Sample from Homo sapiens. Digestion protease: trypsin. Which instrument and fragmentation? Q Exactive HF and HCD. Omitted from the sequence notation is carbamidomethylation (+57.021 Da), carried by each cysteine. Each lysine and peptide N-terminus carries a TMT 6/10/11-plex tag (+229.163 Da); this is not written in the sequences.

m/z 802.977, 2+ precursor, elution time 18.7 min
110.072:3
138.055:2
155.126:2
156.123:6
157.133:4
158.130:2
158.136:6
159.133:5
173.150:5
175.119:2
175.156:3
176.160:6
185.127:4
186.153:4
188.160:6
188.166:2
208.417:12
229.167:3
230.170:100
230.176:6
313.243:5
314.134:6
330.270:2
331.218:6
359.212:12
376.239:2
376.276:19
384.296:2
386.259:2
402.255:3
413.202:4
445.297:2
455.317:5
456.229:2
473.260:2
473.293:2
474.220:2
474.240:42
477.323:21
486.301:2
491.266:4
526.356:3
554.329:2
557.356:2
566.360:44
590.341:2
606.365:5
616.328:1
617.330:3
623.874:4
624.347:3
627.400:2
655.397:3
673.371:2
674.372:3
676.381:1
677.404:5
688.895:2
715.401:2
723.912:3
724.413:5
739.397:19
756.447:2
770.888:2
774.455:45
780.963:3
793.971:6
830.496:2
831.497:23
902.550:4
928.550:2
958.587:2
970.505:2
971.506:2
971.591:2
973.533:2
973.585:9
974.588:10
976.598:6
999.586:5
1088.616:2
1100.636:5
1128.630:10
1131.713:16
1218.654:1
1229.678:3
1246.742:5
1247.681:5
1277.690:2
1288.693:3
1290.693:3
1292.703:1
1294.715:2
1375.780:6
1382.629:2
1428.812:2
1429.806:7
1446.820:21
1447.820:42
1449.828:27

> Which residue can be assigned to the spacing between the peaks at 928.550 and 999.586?
Subtraction gives 71.036, which matches the residue mass of alanine (A) (71.037).

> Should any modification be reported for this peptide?
No, none to report.

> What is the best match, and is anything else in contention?
EDKPAETK (confident, 99%)

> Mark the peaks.
376.28 -> y1 | 477.32 -> y2 | 606.37 -> y3 | 677.40 -> y4 | 774.46 -> y5 | 1131.71 -> y6 | 566.36 -> y6 2+ | 1246.74 -> y7 | 623.87 -> y7 2+ | 359.21 -> b1 | 474.24 -> b2 | 831.50 -> b3 | 928.55 -> b4 | 999.59 -> b5 | 1128.63 -> b6 | 1229.68 -> b7 | 756.45 -> y5-H2O | 557.36 -> y6-H2O 2+ | 456.23 -> b2-H2O | 331.22 -> a1 | 971.59 -> a5 | 1100.64 -> a6 | 793.97 -> precursor-H2O 2+ | 526.36 -> int(KPA) | 655.40 -> int(KPAE) | 230.17 -> tag ion

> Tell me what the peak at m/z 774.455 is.
m/z 774.455: y5, the last 5 residues (PAETK), charge 1+.

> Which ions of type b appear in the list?
b1, b2, b3, b4, b5, b6 and b7.

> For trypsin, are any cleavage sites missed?
Zero missed sites.

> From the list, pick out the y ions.
y1, y2, y3, y4, y5, y6 and y7.